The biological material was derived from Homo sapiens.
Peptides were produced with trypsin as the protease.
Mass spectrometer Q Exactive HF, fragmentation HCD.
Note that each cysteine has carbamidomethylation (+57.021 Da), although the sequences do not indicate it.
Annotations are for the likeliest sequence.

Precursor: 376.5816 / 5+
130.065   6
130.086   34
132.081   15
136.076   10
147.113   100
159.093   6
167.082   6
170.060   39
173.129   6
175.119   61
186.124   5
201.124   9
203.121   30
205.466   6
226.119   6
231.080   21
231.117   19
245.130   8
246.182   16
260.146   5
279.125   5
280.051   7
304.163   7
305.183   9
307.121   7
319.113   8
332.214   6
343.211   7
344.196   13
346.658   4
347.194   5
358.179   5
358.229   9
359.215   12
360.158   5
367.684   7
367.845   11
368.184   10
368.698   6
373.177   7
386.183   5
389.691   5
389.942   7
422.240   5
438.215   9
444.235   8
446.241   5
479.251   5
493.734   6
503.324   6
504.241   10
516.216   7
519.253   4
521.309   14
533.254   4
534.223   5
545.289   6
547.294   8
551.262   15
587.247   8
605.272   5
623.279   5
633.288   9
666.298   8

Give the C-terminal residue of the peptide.
Arginine (R).

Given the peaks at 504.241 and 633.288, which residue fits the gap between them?
The step is 129.047; glutamate (E) has residue mass 129.043 and matches it.

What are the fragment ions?
m/z 175.119: y1
m/z 304.163: y2
m/z 504.241: y4
m/z 633.288: y5
m/z 551.262: y9++
m/z 367.845: y9+++
m/z 519.253: y13+++
m/z 389.691: b6++
m/z 438.215: b7++
m/z 358.179: y3-NH3
m/z 493.734: b8-H2O++
m/z 373.177: precursor-NH3^5
m/z 159.093: imm W

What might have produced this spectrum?
WHPDKNPENKEEAER
How sure: 99%

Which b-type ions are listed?
b6 and b7.

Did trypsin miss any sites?
Missed sites: 2, after K5 and K10.

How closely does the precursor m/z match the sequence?
+3.2 ppm, based on a calculated m/z of 376.5804.